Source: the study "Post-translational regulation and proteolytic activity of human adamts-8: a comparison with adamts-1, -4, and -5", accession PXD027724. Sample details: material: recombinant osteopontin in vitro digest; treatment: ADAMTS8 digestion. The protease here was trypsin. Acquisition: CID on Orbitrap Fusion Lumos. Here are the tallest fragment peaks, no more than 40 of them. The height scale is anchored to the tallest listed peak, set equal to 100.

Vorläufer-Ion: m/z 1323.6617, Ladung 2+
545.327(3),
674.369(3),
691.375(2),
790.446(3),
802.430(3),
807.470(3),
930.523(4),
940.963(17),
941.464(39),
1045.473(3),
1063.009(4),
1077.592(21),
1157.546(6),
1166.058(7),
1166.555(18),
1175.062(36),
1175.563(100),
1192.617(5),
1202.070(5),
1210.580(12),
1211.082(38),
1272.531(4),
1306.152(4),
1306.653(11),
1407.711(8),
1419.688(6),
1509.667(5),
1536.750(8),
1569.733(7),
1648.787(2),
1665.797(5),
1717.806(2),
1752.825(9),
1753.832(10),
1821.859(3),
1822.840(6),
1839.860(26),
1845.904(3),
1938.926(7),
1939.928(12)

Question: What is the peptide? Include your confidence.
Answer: LLAPQNAVSSEETNDFKQETLPSK (prob. 99%)

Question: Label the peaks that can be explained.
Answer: 545.327 (y5); 674.369 (y6); 691.375 (b7-NH3); 790.446 (b8-NH3); 802.430 (y7); 807.470 (b8); 930.523 (y8); 1077.592 (y9); 1166.058 (y21-H2O++); 1166.555 (y21-NH3++); 1175.062 (y21++); 1192.617 (y10); 1202.070 (y22-NH3++); 1210.580 (y22++); 1306.653 (y11); 1407.711 (y12); 1536.750 (y13); 1569.733 (b15); 1665.797 (y14); 1752.825 (y15); 1753.832 (y15 isotope); 1821.859 (y16-H2O); 1822.840 (y16-NH3); 1839.860 (y16); 1938.926 (y17); 1939.928 (y17 isotope)

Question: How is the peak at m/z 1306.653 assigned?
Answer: mz=1306.653; ion=y11; description=the last 11 residues (NDFKQETLPSK), charge 1+

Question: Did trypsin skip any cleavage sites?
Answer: 1 missed, following K17.

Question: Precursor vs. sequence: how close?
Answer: That is an error of -3.6 ppm, since the calculated m/z is 1323.6665.

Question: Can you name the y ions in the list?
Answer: y5, y6, y7, y8, y9, y10, y11, y12, y13, y14, y15, y16, y17, y21 and y22.